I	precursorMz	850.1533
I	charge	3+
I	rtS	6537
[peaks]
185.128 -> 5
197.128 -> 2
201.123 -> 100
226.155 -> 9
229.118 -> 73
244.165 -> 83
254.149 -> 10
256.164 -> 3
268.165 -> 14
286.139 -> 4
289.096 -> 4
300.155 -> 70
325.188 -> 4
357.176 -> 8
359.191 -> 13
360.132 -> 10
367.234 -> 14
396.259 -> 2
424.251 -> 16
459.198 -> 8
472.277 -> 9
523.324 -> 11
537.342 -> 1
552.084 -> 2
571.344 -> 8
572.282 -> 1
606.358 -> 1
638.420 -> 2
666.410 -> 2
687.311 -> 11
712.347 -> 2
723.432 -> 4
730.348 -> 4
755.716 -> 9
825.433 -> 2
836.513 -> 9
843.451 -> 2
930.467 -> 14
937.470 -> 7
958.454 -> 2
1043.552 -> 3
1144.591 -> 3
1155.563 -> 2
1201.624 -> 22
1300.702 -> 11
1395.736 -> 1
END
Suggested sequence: DIAIGPVAVVSLLVGTLC(cam)QAVIDPK, 0.90
Mods: carbamidomethylation on C18 | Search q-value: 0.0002 | Measured neutral mass: 2547.438 Da
Ion assignments:
int. IA	185.13
int. PV	197.13
a_2	201.12
y_2-H2O	226.16
b_2	229.12
y_2	244.17
int. GPV	254.15
int. IGP	268.17
int. C(cam)Q	289.10
b_3	300.16
int. GPVA	325.19
y_3	359.19
int. C(cam)QA	360.13
int. IGPV	367.23
int. C(cam)QAV	459.20
y_4	472.28
y_5	571.34
y_8	930.47
y_9	1043.55
y_10	1144.59
y_11	1201.62
y_12	1300.70

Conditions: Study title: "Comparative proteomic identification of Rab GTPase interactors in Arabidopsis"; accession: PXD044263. The analysed material came from Arabidopsis thaliana. The sample: strain: Col-0; material: roots; treatment: naphthyl acetic acid; dose: 5 µM; time: 3 days after treatment (17 days growth); medium: 0.3x Murashige and Skoog, 1% sucrose, liquid; extract: anti-GFP co-immunoprecipitation of crosslinked microsomes. The sample was digested using trypsin. The spectra were recorded on Q Exactive.